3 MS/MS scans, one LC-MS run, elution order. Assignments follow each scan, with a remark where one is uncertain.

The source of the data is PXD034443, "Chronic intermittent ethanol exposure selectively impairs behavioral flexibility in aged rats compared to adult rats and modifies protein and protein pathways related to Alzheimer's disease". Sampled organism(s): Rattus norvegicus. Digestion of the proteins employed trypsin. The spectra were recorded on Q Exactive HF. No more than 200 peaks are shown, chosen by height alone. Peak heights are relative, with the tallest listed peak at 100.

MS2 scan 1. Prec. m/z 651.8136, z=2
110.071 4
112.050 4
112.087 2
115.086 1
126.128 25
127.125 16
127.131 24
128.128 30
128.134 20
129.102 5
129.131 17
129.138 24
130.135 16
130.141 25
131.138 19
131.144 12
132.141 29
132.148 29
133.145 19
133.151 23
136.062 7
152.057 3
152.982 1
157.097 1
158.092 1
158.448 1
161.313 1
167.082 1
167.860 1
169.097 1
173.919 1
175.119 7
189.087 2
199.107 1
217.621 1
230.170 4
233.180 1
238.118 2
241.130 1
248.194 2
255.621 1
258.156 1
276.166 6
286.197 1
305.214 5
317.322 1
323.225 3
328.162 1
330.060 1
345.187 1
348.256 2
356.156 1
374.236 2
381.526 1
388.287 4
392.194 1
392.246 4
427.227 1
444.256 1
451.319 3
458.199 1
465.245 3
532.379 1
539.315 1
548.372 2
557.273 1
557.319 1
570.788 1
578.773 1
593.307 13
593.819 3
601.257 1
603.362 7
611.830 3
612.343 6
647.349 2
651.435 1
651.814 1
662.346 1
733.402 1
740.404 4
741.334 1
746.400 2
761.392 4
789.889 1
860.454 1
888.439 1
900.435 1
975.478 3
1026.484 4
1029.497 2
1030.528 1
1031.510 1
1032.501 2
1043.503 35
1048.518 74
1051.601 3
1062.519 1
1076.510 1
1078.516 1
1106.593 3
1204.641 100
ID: [+304.2071]-C[+57.0215]QPAVS[+79.9663]TR (0.70); or [+304.2071]-C[+57.0215]QPAVST[+79.9663]R (0.20)
The site of the modification is ambiguous.
Ions assigned under the best match:
y1	175.119
y2	276.166
b1	465.245
b2	593.307
b4	761.392
b5	860.454
y1-NH3	158.092
y2-H2O	258.156
y3-H3PO4	345.187
y4-H3PO4	444.256
y6-H3PO4	612.343
y7-H3PO4	740.404
b7-H3PO4	1030.528
a4	733.402
precursor++	651.814
R-NH3 immonium	112.087
cleaved tag	305.214
reporter	126.128
reporter	127.125
reporter	127.131
reporter	128.128
reporter	128.134
reporter	129.131
reporter	129.138
reporter	130.135
reporter	130.141
reporter	131.138
reporter	131.144
reporter	132.141
reporter	132.148
reporter	133.145
reporter	133.151

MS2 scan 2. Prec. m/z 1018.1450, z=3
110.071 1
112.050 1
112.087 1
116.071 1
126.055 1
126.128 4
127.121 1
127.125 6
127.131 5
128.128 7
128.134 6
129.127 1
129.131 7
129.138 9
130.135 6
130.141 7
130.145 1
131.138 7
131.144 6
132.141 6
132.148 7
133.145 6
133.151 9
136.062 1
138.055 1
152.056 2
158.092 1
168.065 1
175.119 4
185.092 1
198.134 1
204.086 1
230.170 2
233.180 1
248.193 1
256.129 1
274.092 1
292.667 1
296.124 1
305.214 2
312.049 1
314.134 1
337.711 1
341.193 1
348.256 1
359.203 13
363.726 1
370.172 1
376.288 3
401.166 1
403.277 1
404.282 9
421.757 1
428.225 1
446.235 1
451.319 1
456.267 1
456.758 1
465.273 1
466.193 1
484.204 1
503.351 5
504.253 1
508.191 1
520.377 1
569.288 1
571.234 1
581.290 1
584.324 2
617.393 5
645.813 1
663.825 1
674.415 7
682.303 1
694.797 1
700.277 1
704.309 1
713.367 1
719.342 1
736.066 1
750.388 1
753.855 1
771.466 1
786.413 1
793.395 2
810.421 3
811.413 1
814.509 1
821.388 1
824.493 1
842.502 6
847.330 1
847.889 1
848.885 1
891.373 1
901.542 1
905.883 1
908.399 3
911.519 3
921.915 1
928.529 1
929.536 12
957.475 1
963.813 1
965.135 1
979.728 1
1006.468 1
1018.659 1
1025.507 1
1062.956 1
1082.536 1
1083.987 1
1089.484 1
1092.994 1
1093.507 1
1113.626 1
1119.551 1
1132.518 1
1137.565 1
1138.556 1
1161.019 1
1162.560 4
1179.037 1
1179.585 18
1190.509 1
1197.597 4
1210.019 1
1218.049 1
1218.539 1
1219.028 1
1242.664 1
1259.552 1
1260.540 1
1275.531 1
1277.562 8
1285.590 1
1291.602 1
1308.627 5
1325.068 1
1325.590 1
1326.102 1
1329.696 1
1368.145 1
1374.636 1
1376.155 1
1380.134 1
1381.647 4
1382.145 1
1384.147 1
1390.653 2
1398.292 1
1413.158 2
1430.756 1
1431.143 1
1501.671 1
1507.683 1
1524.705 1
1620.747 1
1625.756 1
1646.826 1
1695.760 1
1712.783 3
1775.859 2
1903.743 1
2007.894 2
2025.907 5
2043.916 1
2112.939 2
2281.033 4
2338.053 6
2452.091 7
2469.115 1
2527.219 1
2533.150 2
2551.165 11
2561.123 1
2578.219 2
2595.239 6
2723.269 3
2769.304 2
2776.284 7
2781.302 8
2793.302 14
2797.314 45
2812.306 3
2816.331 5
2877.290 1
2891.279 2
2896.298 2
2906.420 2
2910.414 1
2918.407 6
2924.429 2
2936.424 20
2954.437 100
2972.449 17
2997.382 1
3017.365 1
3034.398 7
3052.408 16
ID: [+304.2071]-VVNGPASPSESTSEEPGSQPERS[+79.9663]PSR (0.98)
Chemical formula: C116[13C]7H200N35[15N]2O51P; Monoisotopic mass: 3051.4107 Da; Share of listed intensity explained: 46%
Ions assigned:
y1	175.119
y3	359.203
y5	682.303
y7	908.399
y11	1277.562
y16++	905.883
y24++	1275.531
y25++	1325.068
b1	404.282
b2	503.351
b3	617.393
b4	674.415
b5	771.466
b6	842.502
b7	929.536
b9	1113.626
b10	1242.664
b11	1329.696
b14	1646.826
b15	1775.859
b22	2527.219
y1-NH3	158.092
y3-H2O	341.193
y4-H3PO4	428.225
y4-H2O	508.191
y5-H3PO4	584.324
y5-H3PO4++	292.667
y6-H3PO4	713.367
y7-H3PO4	810.421
y7-NH3	891.373
y9-H3PO4	1025.507
y10-H3PO4	1082.536
y11-H3PO4	1179.585
y11-H2O	1259.552
y11-NH3	1260.540
y12-H3PO4	1308.627
y12-H2O++	694.797
y13-H3PO4++	719.342
y14-H3PO4	1524.705
y15-H3PO4	1625.756
y16-H3PO4	1712.783
y19-H3PO4	2025.907
y20-H3PO4	2112.939
y22-H3PO4	2281.033
y23-H3PO4	2338.053
y24-H3PO4	2452.091
y25-H3PO4	2551.165
b6-H2O	824.493
b7-H2O	911.519
b25-NH3++	1431.143
a1	376.288
a6	814.509
a7	901.542
precursor	3052.408
int(PAS)	256.129
int(PSE-H2O)	296.124
int(PSE)	314.134
int(PGSQ)	370.172
int(SPSE)	401.166
R-NH3 immonium	112.087
cleaved tag	305.214
reporter	126.128
reporter	127.121
reporter	127.125
reporter	127.131
reporter	128.128
reporter	128.134
reporter	129.127
reporter	129.131
reporter	129.138
reporter	130.135
reporter	130.141
reporter	130.145
reporter	131.138
reporter	131.144
reporter	132.141
reporter	132.148
reporter	133.145
reporter	133.151

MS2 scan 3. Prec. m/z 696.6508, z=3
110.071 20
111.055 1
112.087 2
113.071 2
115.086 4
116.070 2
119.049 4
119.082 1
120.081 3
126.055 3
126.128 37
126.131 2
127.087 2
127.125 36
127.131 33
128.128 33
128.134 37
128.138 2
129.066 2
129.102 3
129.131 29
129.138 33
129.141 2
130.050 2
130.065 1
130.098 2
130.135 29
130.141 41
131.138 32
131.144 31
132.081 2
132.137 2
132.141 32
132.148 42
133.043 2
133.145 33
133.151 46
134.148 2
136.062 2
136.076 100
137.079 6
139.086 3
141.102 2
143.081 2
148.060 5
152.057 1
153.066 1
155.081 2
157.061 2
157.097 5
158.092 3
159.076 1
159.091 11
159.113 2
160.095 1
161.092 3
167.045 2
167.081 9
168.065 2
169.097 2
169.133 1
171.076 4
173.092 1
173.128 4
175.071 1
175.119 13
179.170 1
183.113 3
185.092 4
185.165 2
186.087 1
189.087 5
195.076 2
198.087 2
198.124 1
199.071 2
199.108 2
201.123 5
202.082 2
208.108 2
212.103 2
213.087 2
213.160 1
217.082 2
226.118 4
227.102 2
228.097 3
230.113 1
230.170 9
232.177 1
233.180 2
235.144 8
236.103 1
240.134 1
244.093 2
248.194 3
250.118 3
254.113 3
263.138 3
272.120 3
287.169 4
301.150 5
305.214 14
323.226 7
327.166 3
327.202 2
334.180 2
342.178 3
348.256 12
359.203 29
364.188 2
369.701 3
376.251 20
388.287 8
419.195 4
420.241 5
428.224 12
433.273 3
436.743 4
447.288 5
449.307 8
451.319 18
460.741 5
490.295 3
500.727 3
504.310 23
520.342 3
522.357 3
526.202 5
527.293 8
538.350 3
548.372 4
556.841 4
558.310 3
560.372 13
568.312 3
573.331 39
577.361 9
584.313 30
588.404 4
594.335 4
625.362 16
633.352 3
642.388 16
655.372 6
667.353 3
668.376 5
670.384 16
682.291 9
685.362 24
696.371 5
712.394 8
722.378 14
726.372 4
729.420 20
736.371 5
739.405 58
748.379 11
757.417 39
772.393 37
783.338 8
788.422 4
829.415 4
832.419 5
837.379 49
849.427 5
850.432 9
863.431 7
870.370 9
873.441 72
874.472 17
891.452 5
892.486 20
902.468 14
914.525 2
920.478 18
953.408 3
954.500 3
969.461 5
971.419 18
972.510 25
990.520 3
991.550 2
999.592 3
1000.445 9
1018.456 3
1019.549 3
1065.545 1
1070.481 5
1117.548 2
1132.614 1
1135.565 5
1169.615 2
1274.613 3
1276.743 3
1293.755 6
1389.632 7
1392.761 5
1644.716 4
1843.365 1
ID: [+304.2071]-AQS[+79.9663]PSYVTSTGVS[+79.9663]PSR (0.99)
Chemical formula: C76[13C]7H137N21[15N]2O35P2; Monoisotopic mass: 2086.9298 Da; Share of listed intensity explained: 68%
Ions assigned:
y1	175.119
y3	359.203
y4	526.202
y6	682.291
y7	783.338
y8	870.370
y9	971.419
y10	1070.481
b1	376.251
b2	504.310
b6	1018.456
y1-NH3	158.092
y3-NH3	342.178
y4-H3PO4	428.224
y5-H3PO4	527.293
y6-H3PO4	584.313
y7-H3PO4	685.362
y8-H3PO4	772.393
y9-H3PO4	873.441
y9-H2O	953.408
y10-H3PO4	972.510
y11-H3PO4	1135.565
b3-H3PO4	573.331
b4-H3PO4	670.384
b5-H3PO4	757.417
b5-H2O	837.379
b6-H3PO4	920.478
b6-H2O	1000.445
b7-H3PO4	1019.549
b10-NH3	1389.632
a1	348.256
int(GV-CO)	129.102
int(GV)	157.097
int(TG)	159.076
int(TS-CO)	161.092
int(PS-H2O)	167.081
int(TS-H2O)	171.076
int(VT-CO)	173.128
int(VT-H2O)	183.113
int(PS)	185.092
int(TS)	189.087
int(VT)	201.123
int(YV-CO)	235.144
int(YV)	263.138
int(YVT)	364.188
R-NH3 immonium	112.087
Y immonium	136.076
cleaved tag	305.214
reporter	126.128
reporter	126.131
reporter	127.125
reporter	127.131
reporter	128.128
reporter	128.134
reporter	128.138
reporter	129.131
reporter	129.138
reporter	129.141
reporter	130.135
reporter	130.141
reporter	131.138
reporter	131.144
reporter	132.137
reporter	132.141
reporter	132.148
reporter	133.145
reporter	133.151
reporter	134.148
Y immonium iso1	137.079